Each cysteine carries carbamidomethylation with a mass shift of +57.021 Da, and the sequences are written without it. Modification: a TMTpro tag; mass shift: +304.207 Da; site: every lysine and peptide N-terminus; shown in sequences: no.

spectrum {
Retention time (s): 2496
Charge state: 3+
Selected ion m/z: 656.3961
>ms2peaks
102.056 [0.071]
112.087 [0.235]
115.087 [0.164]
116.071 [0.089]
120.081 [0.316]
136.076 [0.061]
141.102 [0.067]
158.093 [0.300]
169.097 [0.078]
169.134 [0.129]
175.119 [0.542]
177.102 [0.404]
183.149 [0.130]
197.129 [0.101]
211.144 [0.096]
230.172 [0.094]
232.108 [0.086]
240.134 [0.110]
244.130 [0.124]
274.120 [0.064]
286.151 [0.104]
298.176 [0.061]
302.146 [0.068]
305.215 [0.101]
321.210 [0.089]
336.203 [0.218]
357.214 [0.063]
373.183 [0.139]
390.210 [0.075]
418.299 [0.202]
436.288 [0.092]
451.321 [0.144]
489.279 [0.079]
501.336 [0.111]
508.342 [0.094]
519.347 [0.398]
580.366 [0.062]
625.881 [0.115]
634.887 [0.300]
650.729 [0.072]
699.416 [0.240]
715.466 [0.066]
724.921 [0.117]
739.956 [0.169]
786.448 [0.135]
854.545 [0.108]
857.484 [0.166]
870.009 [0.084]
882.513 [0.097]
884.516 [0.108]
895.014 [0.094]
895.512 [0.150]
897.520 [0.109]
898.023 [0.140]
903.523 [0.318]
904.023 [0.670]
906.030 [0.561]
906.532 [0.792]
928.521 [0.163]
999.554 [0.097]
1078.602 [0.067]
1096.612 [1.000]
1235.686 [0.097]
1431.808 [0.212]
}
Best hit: LTPVRPAAASPIVSGAR - 0.99
Mods: only the fixed ones; Molecular formula: C81[13C]7H152N24[15N]2O24; Theoretical neutral mass: 1966.1648 Da; Error: +0.8 ppm; Share of listed intensity explained: 55%; Bonds covered: 12 of 16; Species: Homo sapiens; Residues whose order the peaks leave open: P3-V4, P11-I12, S14-A16
What each peak is:
175.119	y_1 +R
390.210	y_4 +SGA
489.279	y_5 +V
699.416	y_7 +PI
786.448	y_8 +S
857.484	y_9 +A
928.521	y_10 +A
999.554	y_11 +A
1096.612	y_12 +P
724.921	y_15(2+) +PVR
418.299	b_1 +L
519.347	b_2 +T
715.466	b_4 +PV
436.288	b_5(2+) +R
634.887	b_10(2+)
739.956	b_12(2+) +PI
158.093	y_1-NH3
286.151	y_3-NH3
373.183	y_4-NH3
1078.602	y_12-H2O
1235.686	y_13-NH3
1431.808	y_15-NH3
501.336	b_2-H2O
854.545	b_5-NH3
625.881	b_10-H2O(2+)
141.102	internal PA-CO
169.097	internal PA
169.134	internal PV-CO
183.149	internal PI-CO
197.129	internal PV
211.144	internal PI
240.134	internal PAA
244.130	internal VSG
298.176	internal TPV
357.214	internal IVSG
112.087	R-NH3 immonium
305.215	intact tag

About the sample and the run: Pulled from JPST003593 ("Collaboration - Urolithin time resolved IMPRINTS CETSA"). Material from Homo sapiens was analysed. Sample conditions: strain: HEK293; material: cells; fraction: 18. The protease used was trypsin. For these measurements the instrument was Q Exactive and fragmentation was done by HCD.